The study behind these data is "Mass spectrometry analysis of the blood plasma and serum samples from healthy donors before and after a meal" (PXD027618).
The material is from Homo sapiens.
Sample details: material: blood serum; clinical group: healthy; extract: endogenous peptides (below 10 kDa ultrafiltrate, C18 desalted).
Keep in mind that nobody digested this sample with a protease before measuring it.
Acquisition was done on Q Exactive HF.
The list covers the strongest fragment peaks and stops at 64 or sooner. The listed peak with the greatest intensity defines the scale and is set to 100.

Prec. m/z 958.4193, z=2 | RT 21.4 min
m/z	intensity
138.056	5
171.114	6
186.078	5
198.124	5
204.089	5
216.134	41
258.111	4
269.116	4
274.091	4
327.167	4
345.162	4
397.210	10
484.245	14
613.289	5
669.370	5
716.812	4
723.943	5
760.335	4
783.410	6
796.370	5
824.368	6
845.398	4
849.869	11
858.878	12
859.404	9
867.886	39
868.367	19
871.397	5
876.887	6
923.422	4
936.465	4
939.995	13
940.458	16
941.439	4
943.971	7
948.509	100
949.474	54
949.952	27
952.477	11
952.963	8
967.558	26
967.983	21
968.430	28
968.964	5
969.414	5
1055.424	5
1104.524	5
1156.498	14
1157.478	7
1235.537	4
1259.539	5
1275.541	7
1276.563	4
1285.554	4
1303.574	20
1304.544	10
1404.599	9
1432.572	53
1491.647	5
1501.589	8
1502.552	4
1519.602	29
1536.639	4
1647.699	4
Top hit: SSTSYNRGDSTFESKSY [99%]
Modified residues: none
Chemical formula: C80H118N22O33
Monoisotopic mass: 1914.8232 Da
Precursor error: +0.5 ppm
Explained intensity: 36%
Bonds covered: 11 of 16
Source protein: Fibrinogen alpha chain (FGA, P02671)
Position in protein: 585-601
Organism: Homo sapiens
Measured neutral mass: 1914.824 Da
Residues whose order the peaks leave open: T3-N6, G8-D9
Interpreted peaks: b3-H2O = 258.11; y2 = 269.12; y3 = 397.21; y4 = 484.25; y5 = 613.29; b13++ = 716.81; b14++ = 760.34; b7 = 796.37; b15++ = 824.37; b16-H2O++ = 858.88; b16++ = 867.89; y15++ = 871.40; b9 = 968.43; b10 = 1055.42; b11 = 1156.50; y11-NH3 = 1259.54; y11 = 1276.56; b12-H2O = 1285.55; b12 = 1303.57; b13 = 1432.57; a14 = 1491.65; b14 = 1519.60; y13-NH3 = 1536.64; b15 = 1647.70